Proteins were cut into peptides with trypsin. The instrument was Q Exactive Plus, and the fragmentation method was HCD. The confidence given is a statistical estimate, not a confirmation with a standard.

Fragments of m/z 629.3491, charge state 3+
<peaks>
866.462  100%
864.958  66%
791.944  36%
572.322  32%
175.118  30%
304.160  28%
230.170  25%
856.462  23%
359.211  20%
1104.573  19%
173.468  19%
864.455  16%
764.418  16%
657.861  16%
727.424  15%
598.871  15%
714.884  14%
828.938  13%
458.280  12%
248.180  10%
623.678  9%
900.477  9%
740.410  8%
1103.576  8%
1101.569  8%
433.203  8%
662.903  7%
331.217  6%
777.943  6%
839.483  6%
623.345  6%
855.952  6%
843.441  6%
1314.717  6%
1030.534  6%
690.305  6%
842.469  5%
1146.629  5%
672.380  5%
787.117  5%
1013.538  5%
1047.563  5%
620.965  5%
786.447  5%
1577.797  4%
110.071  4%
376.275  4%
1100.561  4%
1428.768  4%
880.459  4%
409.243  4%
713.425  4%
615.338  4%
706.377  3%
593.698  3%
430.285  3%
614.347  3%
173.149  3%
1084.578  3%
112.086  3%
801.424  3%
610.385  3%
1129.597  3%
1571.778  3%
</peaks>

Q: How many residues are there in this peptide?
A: Its length is 12 residues.

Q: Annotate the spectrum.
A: 175.118 y1, 304.160 y2, 433.203 y3, 690.305 y5, 1047.563 y6, 1146.629 y7, 1314.717 y9, 657.861 y9^2, 1428.768 y10, 714.884 y10^2, 764.418 y11^2, 359.211 b1, 458.280 b2, 572.322 b3, 740.410 b5, 839.483 b6, 598.871 b7^2, 662.903 b8^2, 727.424 b9^2, 791.944 b10^2, 856.462 b11^2, 1030.534 y6-NH3, 1129.597 y7-NH3, 706.377 y10-NH3^2, 331.217 a1, 430.285 a2, 623.345 precursor-H2O^3, 623.678 precursor-NH3^3, 112.086 imm R-NH3, 230.170 intact tag

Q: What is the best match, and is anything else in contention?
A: (tmt)-EVNPAVK(tmt)QEEER [almost certain]